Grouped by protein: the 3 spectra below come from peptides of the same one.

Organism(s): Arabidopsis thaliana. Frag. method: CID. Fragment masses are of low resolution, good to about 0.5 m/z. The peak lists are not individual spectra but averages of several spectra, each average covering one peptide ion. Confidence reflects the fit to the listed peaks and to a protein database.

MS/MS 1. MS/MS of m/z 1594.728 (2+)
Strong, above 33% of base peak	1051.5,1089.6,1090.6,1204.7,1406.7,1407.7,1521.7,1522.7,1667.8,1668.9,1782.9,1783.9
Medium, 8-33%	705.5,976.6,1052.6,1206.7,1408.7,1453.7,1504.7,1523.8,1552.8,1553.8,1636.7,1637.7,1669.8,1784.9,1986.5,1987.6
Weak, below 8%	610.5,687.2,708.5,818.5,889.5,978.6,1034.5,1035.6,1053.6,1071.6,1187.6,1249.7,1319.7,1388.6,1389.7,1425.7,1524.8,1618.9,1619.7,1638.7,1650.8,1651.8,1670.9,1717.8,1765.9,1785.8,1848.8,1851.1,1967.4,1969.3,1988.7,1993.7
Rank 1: (itraq8)-GIYSPNDEC(cam)IVDDSDDISALGSEEQR (near certain, 99%)
Fragment assignments:
a3+: 610.5
y6+: 705.5
y7+: 818.5
y8+: 889.5
y9+: 976.6
b7-NH3+: 1034.5
b7-NH3+ isotope: 1035.6
b7+: 1051.5
b7+ isotope: 1052.6
y10-H2O+: 1071.6
y10+: 1089.6
y10+ isotope: 1090.6
y11-NH3+: 1187.6
y11+: 1204.7
y12+: 1319.7
y13-H2O+: 1388.6
y13+: 1406.7
y13+ isotope: 1407.7
a10+: 1425.7
b10+: 1453.7
y14-NH3+: 1504.7
y14+: 1521.7
y14+ isotope: 1522.7
b11+: 1552.8
b11+ isotope: 1553.8
y15-NH3+: 1619.7
y15+: 1636.7
y15+ isotope: 1637.7
b12-NH3+: 1650.8
b12-NH3+ isotope: 1651.8
b12+: 1667.8
b12+ isotope: 1668.9
y16-H2O+: 1717.8
b13-NH3+: 1765.9
b13+: 1782.9
b13+ isotope: 1783.9
y17+: 1848.8

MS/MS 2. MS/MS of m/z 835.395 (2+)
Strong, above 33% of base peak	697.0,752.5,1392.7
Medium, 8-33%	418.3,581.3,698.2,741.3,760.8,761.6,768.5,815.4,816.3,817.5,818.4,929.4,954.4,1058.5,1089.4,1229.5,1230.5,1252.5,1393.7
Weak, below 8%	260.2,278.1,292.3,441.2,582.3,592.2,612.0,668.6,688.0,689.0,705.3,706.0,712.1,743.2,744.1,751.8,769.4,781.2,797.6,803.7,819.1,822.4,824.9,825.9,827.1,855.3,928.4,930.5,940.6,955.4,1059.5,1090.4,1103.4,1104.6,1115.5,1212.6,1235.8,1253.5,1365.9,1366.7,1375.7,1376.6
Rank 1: (itraq8)-IYSFNEGNYQM (near certain, 99%)
Fragment assignments:
y2+: 278.1
b1+: 418.3
y3+: 441.2
b2+: 581.3
b2+ isotope: 582.3
y6+: 741.3
b4+: 815.4
b4+ isotope: 816.3
y7+: 855.3
b5+: 929.4
b5+ isotope: 930.5
b6+: 1058.5
b6+ isotope: 1059.5
y9+: 1089.4
y9+ isotope: 1090.4
b7+: 1115.5
b8-NH3+: 1212.6
b8+: 1229.5
b8+ isotope: 1230.5
y10+: 1252.5
y10+ isotope: 1253.5
b9-NH3+: 1375.7
b9-NH3+ isotope: 1376.6
b9+: 1392.7
b9+ isotope: 1393.7

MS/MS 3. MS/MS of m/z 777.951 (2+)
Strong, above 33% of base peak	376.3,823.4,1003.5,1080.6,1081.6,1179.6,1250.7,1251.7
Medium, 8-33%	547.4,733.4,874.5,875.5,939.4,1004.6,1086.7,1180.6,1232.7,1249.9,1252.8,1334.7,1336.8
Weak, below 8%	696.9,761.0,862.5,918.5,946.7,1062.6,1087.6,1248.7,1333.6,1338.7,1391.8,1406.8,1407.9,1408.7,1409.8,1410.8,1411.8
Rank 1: (itraq8)-AVAADAAETK(itraq8) (very likely, 95%)
Fragment assignments:
b1+: 376.3
y5+: 823.4
b7+: 874.5
b7+ isotope: 875.5
b8+: 1003.5
b8+ isotope: 1004.6
y8-H2O+: 1062.6
y8+: 1080.6
y8+ isotope: 1081.6
b9-H2O+: 1086.7
y9+: 1179.6
y9+ isotope: 1180.6

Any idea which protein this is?
Fructose-1,6-bisphosphatase 1, chloroplastic (CFBP1, P25851).

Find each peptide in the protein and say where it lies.
AVAADAAETK (60-69), GIYSPNDECIVDDSDDISALGSEEQR (207-232), IYSFNEGNYQM (293-303).

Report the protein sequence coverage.
The protein has 417 residues and they cover 47 of them (11%).